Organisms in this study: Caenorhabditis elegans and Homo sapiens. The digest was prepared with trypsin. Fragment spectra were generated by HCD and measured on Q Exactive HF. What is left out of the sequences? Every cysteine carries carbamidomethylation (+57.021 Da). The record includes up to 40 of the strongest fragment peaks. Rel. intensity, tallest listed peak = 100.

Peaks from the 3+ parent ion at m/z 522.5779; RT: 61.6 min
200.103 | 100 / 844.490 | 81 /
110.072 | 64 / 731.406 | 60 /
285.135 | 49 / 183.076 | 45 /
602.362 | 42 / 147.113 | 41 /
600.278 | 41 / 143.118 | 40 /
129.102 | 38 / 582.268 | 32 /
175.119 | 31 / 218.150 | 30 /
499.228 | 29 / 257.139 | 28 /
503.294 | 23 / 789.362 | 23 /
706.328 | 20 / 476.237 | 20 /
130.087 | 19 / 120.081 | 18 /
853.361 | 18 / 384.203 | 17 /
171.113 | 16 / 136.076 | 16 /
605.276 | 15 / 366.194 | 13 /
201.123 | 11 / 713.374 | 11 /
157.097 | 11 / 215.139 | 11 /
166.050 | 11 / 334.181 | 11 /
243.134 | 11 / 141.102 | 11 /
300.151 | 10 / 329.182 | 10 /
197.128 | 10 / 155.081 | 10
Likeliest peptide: HFVDTIM(ox)TEEEAK, high
Modifications: oxidation on M7 | Chemical formula: C67H104N16O25S | Calculated mass: 1564.7079 Da | Explained intensity: 51% | Source protein: Cytochrome c domain-containing protein (cyc-1, Q18853) | Species: Caenorhabditis elegans | Observed mass: 1564.712 Da | Residues the ladder does not order: H1-F2
Annotated peaks:
* 147.11 = y1
* 218.15 = y2
* 476.24 = y4
* 605.28 = y5
* 706.33 = y6
* 853.36 = y7
* 285.14 = b2
* 384.20 = b3
* 499.23 = b4
* 600.28 = b5
* 129.10 = y1-H2O
* 130.09 = y1-NH3
* 201.12 = y2-NH3
* 329.18 = y3-H2O
* 789.36 = y7-CH4SO
* 366.19 = b3-H2O
* 582.27 = b5-H2O
* 257.14 = a2
* 197.13 = int TI-H2O
* 215.14 = int TI
* 110.07 = imm. H
* 120.08 = imm. F